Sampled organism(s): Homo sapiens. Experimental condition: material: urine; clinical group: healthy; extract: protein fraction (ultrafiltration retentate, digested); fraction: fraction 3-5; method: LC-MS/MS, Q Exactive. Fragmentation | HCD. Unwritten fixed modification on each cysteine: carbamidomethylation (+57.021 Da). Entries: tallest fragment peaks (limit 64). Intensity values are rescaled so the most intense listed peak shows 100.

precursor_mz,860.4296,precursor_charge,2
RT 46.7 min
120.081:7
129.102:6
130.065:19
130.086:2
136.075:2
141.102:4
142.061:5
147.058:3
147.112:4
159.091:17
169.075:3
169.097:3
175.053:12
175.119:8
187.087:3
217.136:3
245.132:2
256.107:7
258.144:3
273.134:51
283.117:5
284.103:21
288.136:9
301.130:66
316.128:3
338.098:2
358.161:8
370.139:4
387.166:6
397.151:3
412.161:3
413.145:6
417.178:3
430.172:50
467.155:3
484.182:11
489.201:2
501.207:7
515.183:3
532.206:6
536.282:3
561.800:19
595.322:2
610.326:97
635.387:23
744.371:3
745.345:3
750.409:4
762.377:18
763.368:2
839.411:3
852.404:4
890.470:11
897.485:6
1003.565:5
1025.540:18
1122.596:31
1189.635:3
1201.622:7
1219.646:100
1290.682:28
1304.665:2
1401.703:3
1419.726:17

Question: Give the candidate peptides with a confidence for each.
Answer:
1. NWEAPPGAFDSFLLR | 0.99

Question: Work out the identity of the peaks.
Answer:
120.081: imm F
141.102: int(AP-CO)
159.091: imm W
169.097: int(AP)
175.119: y1
273.134: a2
283.117: b2-H2O
284.103: b2-NH3
288.136: int(WE-CO)
301.130: b2
316.128: int(WE)
387.166: int(WEA)
412.161: b3-H2O
413.145: b3-NH3
430.172: b3
484.182: b4-NH3
501.207: b4
561.800: y10(2+)
610.326: y11(2+)
635.387: y5
750.409: y6
897.485: y7
1025.540: y9
1122.596: y10
1219.646: y11
1290.682: y12
1401.703: y13-H2O
1419.726: y13

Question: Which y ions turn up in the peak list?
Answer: y1, y5, y6, y7, y9, y10, y11, y12 and y13.